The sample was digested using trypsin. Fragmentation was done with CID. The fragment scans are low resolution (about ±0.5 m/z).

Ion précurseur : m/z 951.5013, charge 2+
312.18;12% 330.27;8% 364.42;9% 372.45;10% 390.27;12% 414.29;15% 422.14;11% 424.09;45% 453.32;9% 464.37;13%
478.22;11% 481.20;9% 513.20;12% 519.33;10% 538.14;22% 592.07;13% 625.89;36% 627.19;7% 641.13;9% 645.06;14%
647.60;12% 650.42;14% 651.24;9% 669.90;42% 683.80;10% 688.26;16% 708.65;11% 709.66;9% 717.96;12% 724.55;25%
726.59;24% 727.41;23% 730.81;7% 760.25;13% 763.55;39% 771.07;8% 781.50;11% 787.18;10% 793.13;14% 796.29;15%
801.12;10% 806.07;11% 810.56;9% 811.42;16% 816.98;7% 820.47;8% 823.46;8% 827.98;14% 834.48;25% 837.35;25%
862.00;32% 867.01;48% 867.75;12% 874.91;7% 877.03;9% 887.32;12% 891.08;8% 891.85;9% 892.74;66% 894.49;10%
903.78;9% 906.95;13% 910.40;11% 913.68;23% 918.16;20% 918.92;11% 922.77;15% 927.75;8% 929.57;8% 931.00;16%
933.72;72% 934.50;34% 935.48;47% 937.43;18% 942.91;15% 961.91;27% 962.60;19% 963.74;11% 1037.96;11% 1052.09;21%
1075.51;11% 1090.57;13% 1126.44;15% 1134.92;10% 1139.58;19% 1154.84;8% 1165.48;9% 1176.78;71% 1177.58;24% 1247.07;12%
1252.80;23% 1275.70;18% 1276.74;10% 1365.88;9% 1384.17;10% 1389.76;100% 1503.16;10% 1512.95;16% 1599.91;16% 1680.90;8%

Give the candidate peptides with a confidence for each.
AEQALNVTLQAIMESVGK (confidence 99%)

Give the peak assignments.
312.18 b3-NH3
390.27 y4
513.20 b5
519.33 y5
627.19 b6
650.42 y6
726.59 b7
763.55 y7
810.56 b8-NH3
834.48 y8
942.91 p-H2O(2+)
962.60 y9
963.74 y9 13C
1075.51 y10
1139.58 b11
1176.78 y11
1177.58 y11 13C
1252.80 b12
1275.70 y12
1276.74 y12 13C
1365.88 b13-H2O
1389.76 y13
1512.95 b14
1599.91 b15
1680.90 b16-H2O

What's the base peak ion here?
m/z 1389.76, ion y13, the last 13 residues (NVTLQAIMESVGK), charge 1+.

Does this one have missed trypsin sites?
Count: 0.

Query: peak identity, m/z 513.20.
m/z: 513.20 | Ion: b5 | Description: the first 5 residues (AEQAL), charge 1+